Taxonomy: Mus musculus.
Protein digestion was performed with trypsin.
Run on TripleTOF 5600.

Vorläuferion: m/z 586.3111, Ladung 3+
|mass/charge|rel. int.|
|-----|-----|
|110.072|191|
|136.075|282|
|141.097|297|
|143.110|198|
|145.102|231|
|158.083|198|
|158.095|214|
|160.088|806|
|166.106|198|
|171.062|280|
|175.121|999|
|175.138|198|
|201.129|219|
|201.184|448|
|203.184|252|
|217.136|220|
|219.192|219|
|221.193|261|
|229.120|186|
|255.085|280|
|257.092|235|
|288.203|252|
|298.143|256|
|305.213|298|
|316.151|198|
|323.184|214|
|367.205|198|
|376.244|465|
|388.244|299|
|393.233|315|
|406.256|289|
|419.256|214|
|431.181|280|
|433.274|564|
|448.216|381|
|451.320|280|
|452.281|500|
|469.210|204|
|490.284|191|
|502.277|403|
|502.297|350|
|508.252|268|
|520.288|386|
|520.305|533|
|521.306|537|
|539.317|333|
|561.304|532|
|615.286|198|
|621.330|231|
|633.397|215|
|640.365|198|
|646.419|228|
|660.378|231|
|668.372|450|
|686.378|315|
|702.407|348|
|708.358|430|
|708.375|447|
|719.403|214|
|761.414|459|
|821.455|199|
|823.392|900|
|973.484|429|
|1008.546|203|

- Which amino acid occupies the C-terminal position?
  Arginine, i.e. R.

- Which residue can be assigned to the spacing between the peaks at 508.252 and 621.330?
  The interval measures 113.078 and matches leucine or isoleucine (L/I), residue mass 113.084.

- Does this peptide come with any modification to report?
  Yes. Present: an iTRAQ 8-plex tag on the N-terminus.

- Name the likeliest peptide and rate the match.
  [iTRAQ8plex]-AGSISTLDSLDFAR
Probability correct: 0.90
Competing matches: [iTRAQ8plex]-FSFPPDTVIGSER at M+1 (prob. 0.05)

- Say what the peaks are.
  175.121 y_1, 823.392 y_7, 433.274 b_2, 520.305 b_3, 376.244 b_1, 708.375 y_6, 502.297 b_3-H2O, 702.407 b_5-H2O, 305.213 whole tag, 431.181 int. DSLD, 508.252 y_4, 298.143 int. LDS-H2O, 621.330 y_5, 633.397 b_4, 158.095 y_1-NH3, 821.455 b_6, 316.151 int. LDS

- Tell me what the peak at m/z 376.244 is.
  Identity of m/z 376.244: b_1 - the first residue (A), charge 1+.